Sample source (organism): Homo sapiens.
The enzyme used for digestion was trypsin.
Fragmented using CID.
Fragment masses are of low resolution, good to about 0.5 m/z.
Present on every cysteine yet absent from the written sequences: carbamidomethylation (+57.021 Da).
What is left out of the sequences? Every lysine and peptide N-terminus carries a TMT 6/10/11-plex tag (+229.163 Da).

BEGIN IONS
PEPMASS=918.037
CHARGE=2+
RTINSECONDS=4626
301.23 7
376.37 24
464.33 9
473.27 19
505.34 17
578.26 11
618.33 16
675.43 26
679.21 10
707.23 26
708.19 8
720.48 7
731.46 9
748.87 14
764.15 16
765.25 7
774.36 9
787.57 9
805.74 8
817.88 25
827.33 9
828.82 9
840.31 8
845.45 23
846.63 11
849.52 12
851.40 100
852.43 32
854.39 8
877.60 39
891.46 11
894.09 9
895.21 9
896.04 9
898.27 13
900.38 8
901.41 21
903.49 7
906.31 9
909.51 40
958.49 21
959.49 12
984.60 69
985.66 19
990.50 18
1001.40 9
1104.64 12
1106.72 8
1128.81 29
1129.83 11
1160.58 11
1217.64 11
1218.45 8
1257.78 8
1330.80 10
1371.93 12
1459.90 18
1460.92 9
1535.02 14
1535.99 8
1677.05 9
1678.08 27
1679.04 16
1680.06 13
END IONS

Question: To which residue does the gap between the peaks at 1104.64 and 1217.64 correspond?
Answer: Difference 113.00, in line with leucine or isoleucine (L/I) (residue mass 113.08).

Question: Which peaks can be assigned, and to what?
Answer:
- 301.23: b1
- 376.37: y1
- 464.33: b2
- 505.34: y2
- 578.26: b3
- 618.33: y3
- 679.21: a4
- 707.23: b4
- 708.19: b4+i
- 731.46: y4
- 764.15: b5
- 765.25: b5+i
- 845.45: y5
- 846.63: y5+i
- 877.60: b6
- 909.51: p-18(2+)
- 958.49: y6
- 959.49: y6+i
- 990.50: b7
- 1104.64: b8
- 1128.81: y8
- 1129.83: y8+i
- 1217.64: b9
- 1218.45: b9+i
- 1257.78: y9
- 1330.80: b10
- 1371.93: y10
- 1459.90: b11
- 1460.92: b11+i
- 1535.02: y11
- 1535.99: y11+i

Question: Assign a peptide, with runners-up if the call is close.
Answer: AYNEGIINLLEK
Assignment confidence: 0.99
Close rivals: none close